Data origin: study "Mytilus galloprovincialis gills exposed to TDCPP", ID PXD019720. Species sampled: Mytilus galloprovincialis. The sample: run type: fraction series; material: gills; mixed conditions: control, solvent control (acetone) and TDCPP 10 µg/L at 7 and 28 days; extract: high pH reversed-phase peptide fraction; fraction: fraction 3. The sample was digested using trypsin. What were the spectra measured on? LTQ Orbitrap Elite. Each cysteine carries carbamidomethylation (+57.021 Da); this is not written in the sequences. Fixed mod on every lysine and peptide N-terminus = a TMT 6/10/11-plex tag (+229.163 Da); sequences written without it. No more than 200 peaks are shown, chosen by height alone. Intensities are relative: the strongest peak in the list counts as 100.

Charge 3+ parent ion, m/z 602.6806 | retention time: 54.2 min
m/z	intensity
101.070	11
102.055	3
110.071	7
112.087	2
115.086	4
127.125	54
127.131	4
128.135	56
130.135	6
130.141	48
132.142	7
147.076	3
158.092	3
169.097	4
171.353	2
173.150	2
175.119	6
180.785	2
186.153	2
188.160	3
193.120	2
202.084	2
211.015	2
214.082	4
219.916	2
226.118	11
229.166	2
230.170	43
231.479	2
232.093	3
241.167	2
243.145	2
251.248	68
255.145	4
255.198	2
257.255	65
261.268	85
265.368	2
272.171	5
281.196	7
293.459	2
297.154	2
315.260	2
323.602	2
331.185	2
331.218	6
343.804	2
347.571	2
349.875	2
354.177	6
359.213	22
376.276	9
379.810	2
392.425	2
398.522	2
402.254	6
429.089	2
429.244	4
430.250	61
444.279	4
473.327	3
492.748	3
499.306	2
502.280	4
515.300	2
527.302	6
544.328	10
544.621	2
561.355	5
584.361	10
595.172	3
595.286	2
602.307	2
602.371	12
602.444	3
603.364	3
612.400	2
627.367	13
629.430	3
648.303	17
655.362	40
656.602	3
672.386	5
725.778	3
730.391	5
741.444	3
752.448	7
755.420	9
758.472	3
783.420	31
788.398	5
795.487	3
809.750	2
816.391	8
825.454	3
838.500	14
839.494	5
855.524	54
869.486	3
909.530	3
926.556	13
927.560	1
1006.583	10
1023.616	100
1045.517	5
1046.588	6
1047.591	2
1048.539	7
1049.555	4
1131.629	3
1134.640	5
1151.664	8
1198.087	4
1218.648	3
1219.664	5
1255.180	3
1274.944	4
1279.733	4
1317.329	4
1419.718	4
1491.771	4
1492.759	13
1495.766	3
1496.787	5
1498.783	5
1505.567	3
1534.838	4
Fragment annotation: y1 = 175.119 | y2 = 272.171 | y3 = 629.430 | y4 = 758.472 | y5 = 855.524 | y6 = 926.556 | y7 = 1023.616 | y8 = 1151.664 | y9 = 1279.733 | b1 = 359.213 | b2 = 430.250 | b3 = 527.302 | b4 = 655.362 | b5 = 783.420 | y1-NH3 = 158.092 | y2-NH3 = 255.145 | y3-NH3 = 612.400 | y4-NH3 = 741.444 | y5-NH3 = 838.500 | y6-NH3 = 909.530 | y7-NH3 = 1006.583 | y8-NH3 = 1134.640 | a1 = 331.218 | a2 = 402.254 | a3 = 499.306 | a4 = 627.367 | a5 = 755.420 | internal AP = 169.097 | internal PQ = 226.118 | internal APQ = 297.154 | internal PQQ = 354.177 | internal PEK = 584.361 | internal PAPEK = 752.448 | immonium Q = 101.070 | immonium E = 102.055 | immonium R-NH3 = 112.087 | cleaved tag = 230.170 | reporter = 127.125 | reporter = 127.131 | reporter = 128.135 | reporter = 130.135 | reporter = 130.141 | y6 13C = 927.560
Proposed sequence: EAPQQPAPEKPR
Estimated confidence: firm
Formula: C74[13C]8H134N20[15N]2O23
Calculated mass: 1805.0201 Da
Mass error: -0.1 ppm
Protein match: Splicing factor 3A subunit 2 (MGAL_10B035248, A0A8B6GM73)
Protein positions: 92-103